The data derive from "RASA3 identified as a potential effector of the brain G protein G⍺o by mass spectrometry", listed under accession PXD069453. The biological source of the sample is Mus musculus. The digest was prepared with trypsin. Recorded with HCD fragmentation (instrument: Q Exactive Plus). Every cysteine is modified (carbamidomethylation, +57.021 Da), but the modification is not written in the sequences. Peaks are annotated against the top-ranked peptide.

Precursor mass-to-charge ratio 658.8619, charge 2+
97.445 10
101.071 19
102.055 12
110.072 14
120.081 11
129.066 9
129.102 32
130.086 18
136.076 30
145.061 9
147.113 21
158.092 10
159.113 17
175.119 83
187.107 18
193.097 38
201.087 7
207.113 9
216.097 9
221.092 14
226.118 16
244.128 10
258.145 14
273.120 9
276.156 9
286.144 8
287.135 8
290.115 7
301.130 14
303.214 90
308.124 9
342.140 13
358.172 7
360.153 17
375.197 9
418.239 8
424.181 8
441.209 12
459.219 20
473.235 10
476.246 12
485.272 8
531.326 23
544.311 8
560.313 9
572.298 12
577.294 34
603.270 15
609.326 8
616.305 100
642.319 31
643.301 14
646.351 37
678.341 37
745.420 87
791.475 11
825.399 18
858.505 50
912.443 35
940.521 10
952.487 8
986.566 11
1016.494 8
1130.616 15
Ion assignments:
y1 +R: 175.119
y2 +K: 303.214
y3 +D: 418.239
y4 +I: 531.326
y5 +D: 646.351
y6 +V: 745.420
y7 +I: 858.505
y8 +Q: 986.566
y10 +GS: 1130.616
y11++ +S: 609.326
b2 +VS: 187.107
b3 +G: 244.128
b5 +SQ: 459.219
b6 +I: 572.298
y1-NH3: 158.092
y8-NH3++: 485.272
b3-H2O: 226.118
b5-H2O: 441.209
a2: 159.113
a6: 544.311
internal-SG: 145.061
internal-SQ: 216.097
internal-GSQ: 273.120
internal-SGSQ: 360.153
Q immonium: 101.071
Possible peptides: {"VSGSQIVDIDKR": "99%"}
Chemical formula: C55H97N17O20; Cleavages seen: 11 of 11